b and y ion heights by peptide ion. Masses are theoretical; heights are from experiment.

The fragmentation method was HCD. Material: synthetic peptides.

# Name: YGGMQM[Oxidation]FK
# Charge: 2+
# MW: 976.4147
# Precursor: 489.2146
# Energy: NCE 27
m/z;Abund;annotation
147.1128;10;y1+
221.0921;29;b2+
278.1135;13;b3+
294.1812;11;y2+
350.6615;2;y5++
379.1722;3;y6++
407.6830;3;y7++
409.1540;1;b4+
441.2166;6;y3+
569.2752;10;y4+
684.2480;2;b6+
700.3157;7;y5+
757.3372;45;y6+
814.3586;100;y7+
831.3164;1;b7+
END

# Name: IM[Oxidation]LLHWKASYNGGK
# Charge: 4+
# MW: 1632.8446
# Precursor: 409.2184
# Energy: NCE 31
m/z;Abund;annotation
131.0815;4;y3++
147.1128;51;y1+
204.1343;34;y2+
261.1267;44;b2+
261.1557;100;y3+
312.6805;5;b5++
313.1506;9;y6++
366.2039;2;b9+++
374.2108;49;b3+
375.1987;56;y4+
383.1930;21;y10+++
405.7202;2;b6++
412.7167;12;y8++
420.8876;6;y11+++
458.5823;7;y12+++
469.7677;3;b7++
477.5798;2;b12+++
487.2949;10;b4+
505.7563;17;y9++
507.5941;10;y13+++
538.2620;21;y5+
548.8022;6;b9++
574.2858;48;y10++
624.3538;8;b5+
625.2940;37;y6+
630.8278;30;y11++
687.3699;13;y12++
696.3311;69;y7+
810.4331;4;b6+
824.4261;23;y8+
1010.5054;16;y9+
END

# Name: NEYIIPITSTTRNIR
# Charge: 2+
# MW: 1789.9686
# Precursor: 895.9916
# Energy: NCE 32
m/z;Abund;annotation
175.1190;18;y1+
244.0928;38;b2+
288.2030;3;y2+
402.2459;3;y3+
407.1561;100;b3+
520.2402;43;b4+
579.8331;42;y10++
633.3243;6;b5+
636.3751;13;y11++
692.9172;4;y12++
760.4424;1;y6+
774.4489;34;y13++
838.9702;4;y14++
847.4744;3;y7+
1132.5885;4;b10+
1158.6589;52;y10+
1271.7430;8;y11+
1384.8270;4;y12+
1616.8643;3;b14+
END

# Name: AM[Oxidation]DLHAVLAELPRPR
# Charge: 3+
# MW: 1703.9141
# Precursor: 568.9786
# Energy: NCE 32
m/z;Abund;annotation
175.1190;4;y1+
219.0798;7;b2+
263.1664;4;y4++
272.1717;5;y2+
319.7085;35;y5++
334.1067;29;b3+
419.7483;7;y7++
476.2903;14;y8++
525.3256;13;y4+
525.8246;33;y9++
561.3431;100;y10++
584.2497;5;b5+
629.8726;99;y11++
638.4097;4;y5+
655.2868;4;b6+
686.4146;19;y12++
743.9281;49;y13++
867.4393;4;b8+
951.5734;6;y8+
1067.5190;3;b10+
END

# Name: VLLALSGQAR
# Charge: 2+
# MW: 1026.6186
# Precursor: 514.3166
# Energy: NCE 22
m/z;Abund;annotation
213.1598;82;b2+
246.1561;3;y2+
316.1797;5;y6++
326.2438;40;b3+
351.6983;1;y7++
374.2146;3;y3+
397.2809;42;b4+
408.2403;45;y8++
431.2361;37;y4+
464.7823;9;y9++
510.3650;20;b5+
518.2681;85;y5+
597.3970;7;b6+
631.3522;76;y6+
702.3893;79;y7+
815.4734;100;y8+
928.5574;4;y9+
END

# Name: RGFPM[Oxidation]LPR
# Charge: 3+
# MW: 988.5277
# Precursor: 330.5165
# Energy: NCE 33
m/z;Abund;annotation
175.1190;30;y1+
193.1315;3;y3++
214.1299;10;b2+
272.1717;34;y2+
361.1983;100;b3+
385.2558;15;y3+
458.2510;1;b4+
532.2912;3;y4+
605.2864;3;b5+
END

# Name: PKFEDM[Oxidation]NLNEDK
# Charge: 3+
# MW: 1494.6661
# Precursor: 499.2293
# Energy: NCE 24
m/z;Abund;annotation
147.1128;8;y1+
226.1550;8;b2+
253.1163;1;y4++
262.1397;23;y2+
309.1501;5;b5++
309.6583;5;y5++
366.6798;2;y6++
373.2234;2;b3+
382.6678;9;b6++
391.1823;11;y3+
439.6893;18;b7++
440.1975;13;y7++
496.2313;11;b8++
497.7109;3;y8++
502.2660;7;b4+
505.2253;100;y4+
553.2527;5;b9++
617.2930;8;b5+
617.7740;9;b10++
618.3093;33;y5+
635.7664;8;y10++
675.2875;7;b11++
699.8139;18;y11++
732.3522;27;y6+
764.3284;7;b6+
878.3713;18;b7+
879.3876;13;y7+
991.4553;1;b8+
994.4146;3;y8+
END

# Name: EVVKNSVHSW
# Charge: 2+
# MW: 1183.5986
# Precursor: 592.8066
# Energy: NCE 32
m/z;Abund;annotation
205.0972;100;y1+
229.1183;93;b2+
292.1292;86;y2+
328.1867;12;b3+
429.1881;61;y3+
447.2456;42;b8++
478.7511;33;y8++
490.7616;53;b9++
615.2885;21;y5+
657.3566;13;b6+
729.3315;62;y6+
756.4250;36;b7+
857.4265;83;y7+
893.4839;30;b8+
956.4948;75;y8+
END

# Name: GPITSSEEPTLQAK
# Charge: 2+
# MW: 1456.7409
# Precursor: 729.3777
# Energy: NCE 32
m/z;Abund;annotation
147.1128;7;y1+
155.0815;100;b2+
218.1499;15;y2+
268.1656;23;b3+
346.2085;18;y3+
369.2133;20;b4+
456.2453;4;b5+
459.2926;10;y4+
543.2773;1;b6+
560.3402;4;y5+
657.3930;67;y6+
672.3199;2;b7+
700.8670;1;y13++
786.4356;14;y7+
801.3625;3;b8+
915.4782;16;y8+
999.4630;1;b10+
1002.5102;39;y9+
1089.5422;48;y10+
1112.5470;1;b11+
1190.5900;67;y11+
1303.6740;13;y12+
END

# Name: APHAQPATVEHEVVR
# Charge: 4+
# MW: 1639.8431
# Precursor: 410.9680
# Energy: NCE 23
m/z;Abund;annotation
169.0972;3;b2+
175.1190;3;y1+
253.1295;9;b5++
274.1874;2;y2+
301.6559;23;b6++
306.1561;4;b3+
320.1823;10;y5++
323.5102;2;y8+++
337.1745;20;b7++
373.2558;4;y3+
377.1932;4;b4+
379.5401;37;y10+++
384.7036;14;y6++
387.6983;2;b8++
434.2378;19;y7++
484.7616;100;y8++
491.5917;6;y13+++
502.2984;9;y4+
505.2518;27;b5+
520.2802;19;y9++
523.9426;24;y14+++
568.8066;40;y10++
639.3573;10;y5+
668.3544;2;y12++
673.3416;2;b7+
768.3999;14;y6+
867.4683;2;y7+
968.5160;1;y8+
END

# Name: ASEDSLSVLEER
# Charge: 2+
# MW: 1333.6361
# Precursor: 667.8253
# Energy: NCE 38
m/z;Abund;annotation
159.0764;15;b2+
175.1190;30;y1+
288.1190;2;b3+
304.1616;42;y2+
403.1460;3;b4+
433.2041;16;y3+
490.1780;3;b5+
546.2882;36;y4+
645.3566;29;y5+
732.3887;100;y6+
845.4727;32;y7+
932.5048;43;y8+
1047.5317;32;y9+
1176.5742;9;y10+
1263.6063;2;y11+
END

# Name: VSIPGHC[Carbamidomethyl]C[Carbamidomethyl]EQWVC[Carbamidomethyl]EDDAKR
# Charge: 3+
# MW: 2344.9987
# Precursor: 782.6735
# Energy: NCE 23
m/z;Abund;annotation
175.1190;5;y1+
187.1077;10;b2+
300.1918;4;b3+
374.2510;5;y3+
447.1927;8;y7++
489.2780;4;y4+
496.7269;7;y8++
584.7473;7;b10++
589.7666;10;y9++
604.3049;5;y5+
677.7870;10;b11++
718.3171;5;y11++
727.3212;2;b12++
733.3475;10;y6+
751.3556;4;b7+
798.3325;2;y12++
878.3478;6;y13++
893.3782;37;y7+
946.8773;5;y14++
975.3880;8;y15++
992.4466;15;y8+
1023.9144;100;y16++
1040.4288;2;b9+
1080.4564;6;y17++
1123.9724;2;y18++
1168.4874;8;b10+
1178.5259;6;y9+
1354.5667;4;b11+
1453.6351;4;b12+
END